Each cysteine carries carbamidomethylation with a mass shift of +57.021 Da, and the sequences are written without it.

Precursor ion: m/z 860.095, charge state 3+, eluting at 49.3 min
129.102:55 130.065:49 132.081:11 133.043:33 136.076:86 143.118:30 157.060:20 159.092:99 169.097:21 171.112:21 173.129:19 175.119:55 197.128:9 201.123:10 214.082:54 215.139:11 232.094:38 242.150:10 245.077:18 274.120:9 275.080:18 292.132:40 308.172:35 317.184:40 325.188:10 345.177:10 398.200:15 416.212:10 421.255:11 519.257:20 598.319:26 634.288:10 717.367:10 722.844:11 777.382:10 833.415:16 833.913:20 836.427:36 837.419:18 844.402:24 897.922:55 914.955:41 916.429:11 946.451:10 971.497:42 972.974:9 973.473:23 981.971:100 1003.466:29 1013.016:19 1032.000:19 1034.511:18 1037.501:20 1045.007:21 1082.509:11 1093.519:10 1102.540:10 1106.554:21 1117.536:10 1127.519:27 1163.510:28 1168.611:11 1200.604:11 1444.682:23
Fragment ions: 133.043 immonium C(cam), 157.060 b2-H2O, 214.082 b3-H2O, 232.094 b3, 242.150 int GLA, 274.120 y2-H2O, 275.080 int GGC, 292.132 y2, 317.184 a4, 345.177 b4, 398.200 b5-H2O, 416.212 b5, 519.257 y5, 598.319 b7-H2O, 634.288 y6, 717.367 b15-H2O++, 844.402 y8-H2O, 897.922 y17++, 972.974 b20++, 973.473 y19-NH3++, 981.971 y19++, 1106.554 b23-H2O++, 1117.536 y22++, 1127.519 y11
Possible identities:
1) SSGLATVPAPGLERDHGAVEDLGGCL, 90%
Chemical formula: C108H176N32O39S; Share of listed intensity explained: 39%; Cleavages seen: 9 of 25; Protein: Phakinin (BFSP2, Q13515); Protein positions: 90-115; Taxon: Homo sapiens; Specificity: one end was not made by the enzyme

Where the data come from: Origin (species): Homo sapiens. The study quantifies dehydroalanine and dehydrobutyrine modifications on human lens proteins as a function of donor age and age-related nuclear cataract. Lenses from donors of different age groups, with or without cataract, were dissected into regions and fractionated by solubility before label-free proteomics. The protease used was trypsin. Measured on Q Exactive (HCD).